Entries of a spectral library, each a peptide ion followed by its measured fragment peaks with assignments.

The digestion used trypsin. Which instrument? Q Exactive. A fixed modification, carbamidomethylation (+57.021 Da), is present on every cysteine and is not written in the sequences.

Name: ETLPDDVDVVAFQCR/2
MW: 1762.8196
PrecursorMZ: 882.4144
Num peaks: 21
129.10 101
147.11 113
213.09 583 b2-H2O
231.10 150 b2
285.88 121
326.17 177 b3-H2O
328.11 576 int(PDD)
410.95 158
427.18 151 int(PDDV)
463.21 183 y3
542.21 200 int(PDDVD)
582.95 216
610.28 200 y4
681.31 220 y5
710.83 230 y12++
780.38 555 y6
994.48 586 y8
995.46 421
1073.50 176
1420.65 607 y12
1421.66 999 y12 M+1
Probability correct: 0.99